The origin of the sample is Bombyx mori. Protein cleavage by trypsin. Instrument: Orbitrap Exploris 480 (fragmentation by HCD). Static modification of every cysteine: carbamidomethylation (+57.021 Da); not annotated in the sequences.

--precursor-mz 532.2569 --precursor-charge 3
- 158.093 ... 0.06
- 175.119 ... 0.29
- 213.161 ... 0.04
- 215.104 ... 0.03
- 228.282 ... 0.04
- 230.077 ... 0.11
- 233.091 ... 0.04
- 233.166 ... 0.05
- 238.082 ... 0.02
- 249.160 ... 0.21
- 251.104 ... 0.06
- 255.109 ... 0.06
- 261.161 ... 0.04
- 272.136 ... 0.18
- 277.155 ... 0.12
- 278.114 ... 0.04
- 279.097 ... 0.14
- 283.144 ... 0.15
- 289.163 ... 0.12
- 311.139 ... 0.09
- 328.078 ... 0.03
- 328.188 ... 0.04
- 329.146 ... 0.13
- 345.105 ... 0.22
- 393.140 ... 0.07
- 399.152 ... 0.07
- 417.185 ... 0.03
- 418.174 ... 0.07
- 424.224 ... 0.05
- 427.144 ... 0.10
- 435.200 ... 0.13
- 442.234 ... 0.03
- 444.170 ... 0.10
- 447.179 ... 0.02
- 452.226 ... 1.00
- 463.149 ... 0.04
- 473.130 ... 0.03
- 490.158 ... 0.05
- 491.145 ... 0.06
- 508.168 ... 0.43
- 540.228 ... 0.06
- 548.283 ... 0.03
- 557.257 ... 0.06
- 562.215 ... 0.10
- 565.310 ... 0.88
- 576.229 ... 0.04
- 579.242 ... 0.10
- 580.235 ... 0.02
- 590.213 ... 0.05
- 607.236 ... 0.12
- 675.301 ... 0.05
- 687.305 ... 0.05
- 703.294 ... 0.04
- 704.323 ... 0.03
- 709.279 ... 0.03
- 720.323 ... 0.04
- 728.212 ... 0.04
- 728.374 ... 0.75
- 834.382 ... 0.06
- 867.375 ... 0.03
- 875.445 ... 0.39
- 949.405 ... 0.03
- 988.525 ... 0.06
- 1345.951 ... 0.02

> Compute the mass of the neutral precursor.
It is 1593.749 Da, since (m/z − 1.00728) × 3 gives that value.

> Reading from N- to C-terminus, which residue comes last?
R = arginine.

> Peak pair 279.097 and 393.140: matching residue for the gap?
The gap amounts to 114.043; the matching residue is asparagine (N) at residue mass 114.043.

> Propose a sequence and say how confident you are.
YDNDVLFYIYNR (prob. 0.99)

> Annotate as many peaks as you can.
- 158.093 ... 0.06 y1-NH3
- 175.119 ... 0.29 y1
- 213.161 ... 0.04 int(VL)
- 215.104 ... 0.03 int(DV)
- 228.282 ... 0.04 ?
- 230.077 ... 0.11 int(DN)
- 233.091 ... 0.04 ?
- 233.166 ... 0.05 int(LF-CO)
- 238.082 ... 0.02 ?
- 249.160 ... 0.21 int(YI-CO)
- 251.104 ... 0.06 a2
- 255.109 ... 0.06 ?
- 261.161 ... 0.04 int(LF)
- 272.136 ... 0.18 y2-NH3
- 277.155 ... 0.12 int(YI)
- 278.114 ... 0.04 int(YN)
- 279.097 ... 0.14 b2
- 283.144 ... 0.15 int(FY-CO)
- 289.163 ... 0.12 y2
- 311.139 ... 0.09 int(FY)
- 328.078 ... 0.03 ?
- 328.188 ... 0.04 int(DVL)
- 329.146 ... 0.13 int(NDV)
- 345.105 ... 0.22 int(DND)
- 393.140 ... 0.07 b3
- 399.152 ... 0.07 ?
- 417.185 ... 0.03 ?
- 418.174 ... 0.07 ?
- 424.224 ... 0.05 int(LFY)
- 427.144 ... 0.10 ?
- 435.200 ... 0.13 y3-NH3
- 442.234 ... 0.03 ?
- 444.170 ... 0.10 int(DNDV)
- 447.179 ... 0.02 ?
- 452.226 ... 1.00 y3
- 463.149 ... 0.04 ?
- 473.130 ... 0.03 ?
- 490.158 ... 0.05 b4-H2O
- 491.145 ... 0.06 b4-NH3
- 508.168 ... 0.43 b4
- 540.228 ... 0.06 ?
- 548.283 ... 0.03 y4-NH3
- 557.257 ... 0.06 ?
- 562.215 ... 0.10 ?
- 565.310 ... 0.88 y4
- 576.229 ... 0.04 ?
- 579.242 ... 0.10 a5
- 580.235 ... 0.02 ?
- 590.213 ... 0.05 b5-NH3
- 607.236 ... 0.12 b5
- 675.301 ... 0.05 ?
- 687.305 ... 0.05 ?
- 703.294 ... 0.04 b6-NH3
- 704.323 ... 0.03 ?
- 709.279 ... 0.03 ?
- 720.323 ... 0.04 b6
- 728.212 ... 0.04 ?
- 728.374 ... 0.75 y5
- 834.382 ... 0.06 ?
- 867.375 ... 0.03 ?
- 875.445 ... 0.39 y6
- 949.405 ... 0.03 ?
- 988.525 ... 0.06 y7
- 1345.951 ... 0.02 ?

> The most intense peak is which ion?
Peak at m/z 452.226, assigned y3: the last 3 residues (YNR), charge 1+.